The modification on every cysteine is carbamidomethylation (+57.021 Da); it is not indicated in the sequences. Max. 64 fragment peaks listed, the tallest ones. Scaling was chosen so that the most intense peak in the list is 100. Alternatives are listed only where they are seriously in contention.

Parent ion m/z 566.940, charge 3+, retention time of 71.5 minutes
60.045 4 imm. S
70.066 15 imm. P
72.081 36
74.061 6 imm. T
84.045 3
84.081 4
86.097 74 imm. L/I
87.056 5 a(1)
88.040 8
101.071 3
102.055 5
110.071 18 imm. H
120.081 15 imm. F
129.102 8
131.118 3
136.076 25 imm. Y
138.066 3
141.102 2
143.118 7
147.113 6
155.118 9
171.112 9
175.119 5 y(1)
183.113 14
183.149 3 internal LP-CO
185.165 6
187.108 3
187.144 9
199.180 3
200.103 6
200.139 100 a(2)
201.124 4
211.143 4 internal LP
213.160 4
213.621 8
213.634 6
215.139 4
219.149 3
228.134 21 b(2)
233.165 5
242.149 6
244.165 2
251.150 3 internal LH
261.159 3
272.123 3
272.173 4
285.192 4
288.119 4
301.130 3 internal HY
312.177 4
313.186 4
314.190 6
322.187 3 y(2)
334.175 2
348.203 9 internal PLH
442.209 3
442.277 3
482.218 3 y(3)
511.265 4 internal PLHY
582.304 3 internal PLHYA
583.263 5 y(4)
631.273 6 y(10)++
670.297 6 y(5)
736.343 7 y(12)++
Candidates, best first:
  NLPLHYAGYSTCFR (high, 99%)
Mods: only the fixed ones; Bond coverage: 7 of 13; Protein match: serine--tRNA ligase (CNAG_01435, J9VKD0); Protein positions: 266-279; Species: Cryptococcus neoformans; Neutral mass: 1697.798 Da; Residues the ladder does not order: N1-L2, P3-L4, H5-Y9

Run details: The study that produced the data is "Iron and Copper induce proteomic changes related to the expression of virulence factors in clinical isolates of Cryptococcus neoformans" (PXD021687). The sample is from Cryptococcus neoformans VNI. Digestion protease: trypsin. The instrument in this experiment was Q Exactive HF.